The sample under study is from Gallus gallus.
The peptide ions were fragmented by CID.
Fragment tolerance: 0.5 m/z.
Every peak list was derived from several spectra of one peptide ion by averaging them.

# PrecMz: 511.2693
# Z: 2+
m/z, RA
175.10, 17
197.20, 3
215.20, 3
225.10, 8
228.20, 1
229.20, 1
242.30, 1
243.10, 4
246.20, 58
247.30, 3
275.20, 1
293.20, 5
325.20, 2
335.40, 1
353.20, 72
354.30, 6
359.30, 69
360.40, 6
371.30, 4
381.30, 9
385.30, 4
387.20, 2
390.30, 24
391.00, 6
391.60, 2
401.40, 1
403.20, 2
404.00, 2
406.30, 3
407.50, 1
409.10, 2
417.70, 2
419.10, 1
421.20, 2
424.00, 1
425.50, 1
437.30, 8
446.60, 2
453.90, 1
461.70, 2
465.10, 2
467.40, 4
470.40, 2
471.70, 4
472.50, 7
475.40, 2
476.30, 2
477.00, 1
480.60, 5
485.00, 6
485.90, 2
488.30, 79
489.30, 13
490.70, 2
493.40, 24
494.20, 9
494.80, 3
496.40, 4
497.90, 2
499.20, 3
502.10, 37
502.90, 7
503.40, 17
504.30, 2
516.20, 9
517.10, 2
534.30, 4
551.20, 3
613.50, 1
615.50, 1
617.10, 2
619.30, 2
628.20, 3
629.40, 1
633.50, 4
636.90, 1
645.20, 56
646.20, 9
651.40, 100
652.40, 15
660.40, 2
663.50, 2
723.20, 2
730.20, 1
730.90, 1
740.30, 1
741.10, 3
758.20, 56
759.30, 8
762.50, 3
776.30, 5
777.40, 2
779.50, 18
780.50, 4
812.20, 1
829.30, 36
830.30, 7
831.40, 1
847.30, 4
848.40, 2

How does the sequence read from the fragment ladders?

Taking the precursor at m/z 511.2693 with its charge of 2+, we get a neutral mass of 1020.524 Da.

y series, reading in from the C-terminus, initial value water plus a proton (19.018):
y1 175.10: +156.08 = R
y2 246.20: +71.10 = A
y3 359.30: +113.10 = L/I
y4 488.30: +129.00 = E
y5 651.40: +163.10 = Y
y6 779.50: +128.10 = K/Q
From the last y ion to the whole peptide (MH+): 242.03 = a gap that fits E + L/I, or K/Q + N (order open)

b ladder, read from the N-terminal end, beginning with a proton (1.007):
b2 243.10: +242.09 = a gap that fits E + L/I, or K/Q + N (order open)
b3 371.30: +128.20 = K/Q
b4 534.30: +163.00 = Y

Reading, N- to C-terminus: <gap 242.09>(K/Q)YELAR (unresolved stretches are given as masses). L = Leu or Ile.

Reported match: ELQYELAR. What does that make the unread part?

242.09: EL, 242.127 by calculation
Its calculated mass is 1020.524 Da, and the precursor gives 1020.524.

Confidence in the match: firm
Fragment assignments: 175.10 (y1), 246.20 (y2), 359.30 (y3), 488.30 (y4), 651.40 (y5), 779.50 (y6), 390.30 (y6²⁺), 243.10 (b2), 371.30 (b3), 534.30 (b4), 470.40 (y4-H2O), 762.50 (y6-NH3), 381.30 (y6-H2O²⁺), 225.10 (b2-H2O), 353.20 (b3-H2O), 516.20 (b4-H2O), 215.20 (a2), 502.10 (precursor-H2O²⁺), 360.40 (y3 isotope), 489.30 (y4 isotope), 517.10 (b4-H2O isotope), 652.40 (y5 isotope), 780.50 (y6 isotope)